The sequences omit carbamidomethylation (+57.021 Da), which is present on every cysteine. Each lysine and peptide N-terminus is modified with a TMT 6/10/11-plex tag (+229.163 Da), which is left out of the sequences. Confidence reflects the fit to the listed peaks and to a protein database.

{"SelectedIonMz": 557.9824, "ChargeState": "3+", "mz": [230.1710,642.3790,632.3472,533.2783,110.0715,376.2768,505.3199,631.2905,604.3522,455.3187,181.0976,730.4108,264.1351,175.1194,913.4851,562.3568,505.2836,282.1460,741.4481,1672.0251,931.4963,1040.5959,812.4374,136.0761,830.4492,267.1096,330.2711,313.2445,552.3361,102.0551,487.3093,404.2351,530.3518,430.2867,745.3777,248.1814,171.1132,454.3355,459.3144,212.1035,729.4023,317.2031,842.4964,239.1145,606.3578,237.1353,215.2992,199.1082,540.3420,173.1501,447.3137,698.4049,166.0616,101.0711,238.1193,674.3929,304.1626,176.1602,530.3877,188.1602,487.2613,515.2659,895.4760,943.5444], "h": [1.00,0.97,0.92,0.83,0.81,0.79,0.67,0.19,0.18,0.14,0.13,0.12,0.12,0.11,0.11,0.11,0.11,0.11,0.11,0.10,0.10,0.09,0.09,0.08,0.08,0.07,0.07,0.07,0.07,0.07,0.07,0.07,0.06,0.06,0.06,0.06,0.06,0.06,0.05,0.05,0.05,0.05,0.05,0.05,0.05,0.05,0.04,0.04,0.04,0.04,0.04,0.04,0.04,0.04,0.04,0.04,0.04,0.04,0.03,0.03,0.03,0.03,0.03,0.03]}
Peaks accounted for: 376.2768 [y1] | 505.3199 [y2] | 642.3790 [y3] | 741.4481 [y4] | 842.4964 [y5] | 943.5444 [y6] | 1040.5959 [y7] | 317.2031 [b1] | 404.2351 [b2] | 533.2783 [b3] | 632.3472 [b4] | 729.4023 [b5] | 830.4492 [b6] | 931.4963 [b7] | 487.3093 [y2-H2O] | 515.2659 [b3-H2O] | 812.4374 [b6-H2O] | 913.4851 [b7-H2O] | 505.2836 [a3] | 604.3522 [a4] | 171.1132 [int PT-CO] | 181.0976 [int PT-H2O] | 199.1082 [int PT] | 237.1353 [int VH] | 239.1145 [int HE-CO] | 267.1096 [int HE] | 102.0551 [imm E] | 110.0715 [imm H] | 230.1710 [whole tag]
Putative peptide: SSEVPTTVHEK [near certain]
Elemental formula: C67[13C]8H124N16[15N]2O24
Theoretical neutral mass: 1670.9245 Da
Precursor mass error: +0.5 ppm
Matched intensity: 77%
Bond coverage: 10 of 10
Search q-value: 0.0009
Species: Homo sapiens
Measured neutral mass: 1670.925 Da
Order not shown by the fragments: none

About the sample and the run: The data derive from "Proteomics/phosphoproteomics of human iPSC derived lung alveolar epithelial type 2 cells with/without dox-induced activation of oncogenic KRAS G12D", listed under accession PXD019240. Organism(s): Homo sapiens. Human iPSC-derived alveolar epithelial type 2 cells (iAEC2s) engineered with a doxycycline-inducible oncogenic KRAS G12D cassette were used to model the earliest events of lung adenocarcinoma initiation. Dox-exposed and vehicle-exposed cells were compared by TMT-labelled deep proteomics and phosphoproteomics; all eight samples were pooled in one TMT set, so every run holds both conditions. Sample conditions: strain: iPSC line with NKX2-1 GFP and SFTPC tdTomato reporters; material: iPSC-derived alveolar epithelial type 2 cells; genotype: doxycycline-inducible KRAS G12D in AAVS1; extract: whole proteome; tmt mix: doxycycline vs vehicle. The protease here was trypsin. Data were collected on Q Exactive HF-X. These are deconvoluted peaks, so an ion of higher charge, the precursor included, can appear at its 1+ m/z.